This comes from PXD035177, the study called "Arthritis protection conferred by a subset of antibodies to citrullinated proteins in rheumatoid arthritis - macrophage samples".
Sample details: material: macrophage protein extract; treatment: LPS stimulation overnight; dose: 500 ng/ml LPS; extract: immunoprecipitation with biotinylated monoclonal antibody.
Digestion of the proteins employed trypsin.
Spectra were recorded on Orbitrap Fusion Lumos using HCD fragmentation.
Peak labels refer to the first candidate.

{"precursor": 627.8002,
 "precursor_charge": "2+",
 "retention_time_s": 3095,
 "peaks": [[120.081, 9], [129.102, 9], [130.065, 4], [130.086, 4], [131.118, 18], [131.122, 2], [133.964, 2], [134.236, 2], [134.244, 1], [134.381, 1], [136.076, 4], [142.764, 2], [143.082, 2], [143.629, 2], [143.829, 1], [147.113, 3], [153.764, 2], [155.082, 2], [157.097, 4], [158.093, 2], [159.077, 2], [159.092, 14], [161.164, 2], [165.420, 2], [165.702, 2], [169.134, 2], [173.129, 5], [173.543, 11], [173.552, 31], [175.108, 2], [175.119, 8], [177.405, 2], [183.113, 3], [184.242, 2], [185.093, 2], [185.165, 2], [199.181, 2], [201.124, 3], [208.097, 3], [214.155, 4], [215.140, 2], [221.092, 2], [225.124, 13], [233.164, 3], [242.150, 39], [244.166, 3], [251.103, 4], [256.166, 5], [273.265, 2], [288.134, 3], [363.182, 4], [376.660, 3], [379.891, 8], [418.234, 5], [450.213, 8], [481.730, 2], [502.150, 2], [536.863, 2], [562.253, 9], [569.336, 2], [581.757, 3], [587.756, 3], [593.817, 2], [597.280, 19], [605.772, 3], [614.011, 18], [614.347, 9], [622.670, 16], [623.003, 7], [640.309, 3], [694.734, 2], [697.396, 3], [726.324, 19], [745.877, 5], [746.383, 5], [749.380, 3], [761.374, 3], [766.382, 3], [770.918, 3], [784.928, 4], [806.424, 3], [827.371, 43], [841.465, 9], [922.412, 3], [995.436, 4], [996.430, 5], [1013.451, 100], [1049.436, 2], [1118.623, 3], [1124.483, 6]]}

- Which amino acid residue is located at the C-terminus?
  Arginine, i.e. R.

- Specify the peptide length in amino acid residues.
  Length: 10 residues.

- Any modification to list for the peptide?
  No.

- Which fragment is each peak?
    175.119 y1 +R
  363.182 y3 +GM
  450.213 y4 +S
  597.280 y5 +F
  726.324 y6 +E
  827.371 y7 +T
  1013.451 y8 +W
  242.150 b2 +LQ
  158.093 y1-NH3
  995.436 y8-H2O
  996.430 y8-NH3
  1124.483 y9-NH3
  562.253 y9-H2O^2+
  225.124 b2-NH3
  640.309 b5-H2O
  214.155 a2
  288.134 internal-WT
  120.081 immonium F
  159.092 immonium W

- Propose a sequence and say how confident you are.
  LQWTEFSGMR
Chance of being right: 99%

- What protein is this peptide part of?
  Inactive ubiquitin thioesterase OTULINL (Otulinl, Q3TVP5), residues 205 to 214.

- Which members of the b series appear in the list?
  b2.